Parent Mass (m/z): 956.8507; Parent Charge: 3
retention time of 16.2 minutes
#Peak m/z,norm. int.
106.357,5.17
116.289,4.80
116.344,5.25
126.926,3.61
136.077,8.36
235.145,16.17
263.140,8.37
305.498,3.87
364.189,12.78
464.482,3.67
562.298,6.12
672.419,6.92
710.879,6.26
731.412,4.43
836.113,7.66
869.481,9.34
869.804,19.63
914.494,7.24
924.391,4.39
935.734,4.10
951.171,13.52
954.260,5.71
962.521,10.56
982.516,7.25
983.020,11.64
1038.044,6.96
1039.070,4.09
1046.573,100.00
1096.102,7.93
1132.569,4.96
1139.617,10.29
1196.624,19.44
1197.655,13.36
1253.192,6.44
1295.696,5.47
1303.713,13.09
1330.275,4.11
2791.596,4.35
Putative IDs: {"YVTLNSVPAPHRLPAEHGQEGAQLRK": 0.90}
Modifications: none; Chemical formula: C126H202N40O37; Theoretical neutral mass: 2867.5155 Da; Share of listed intensity explained: 64%; Protein: Acetyl-coenzyme A carboxylase carboxyl transferase subunit beta (accD, A0A8S0X670); Organism: Acididesulfobacillus acetoxydans; Precursor neutral mass: 2867.530 Da; Stretches of unproven order: Y1-V2, P8-A9, P10-L13, P14-E16, H17-E20, G21-K26
Fragment annotation:
136.077,Y immonium
235.145,a2
263.140,b2
364.189,b3
562.298,y10 2+
672.419,y6
710.879,y13 2+
951.171,parent-NH3 3+
962.521,y17 2+
1038.044,y19-NH3 2+
1046.573,y19 2+
1096.102,y20 2+
1139.617,y21 2+
1196.624,y22 2+
1253.192,y23 2+
1303.713,y24 2+

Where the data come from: Organism: Acididesulfobacillus acetoxydans. Recorded for this sample: strain: DSM 29876; material: cells; medium: anoxic basal medium with glycerol and yeast extract; time: mid-exponential phase; treatment: sulfate as electron acceptor (20 mM sulfate). Proteins were proteolysed with trypsin. Data were collected with HCD fragmentation on Orbitrap Exploris 480.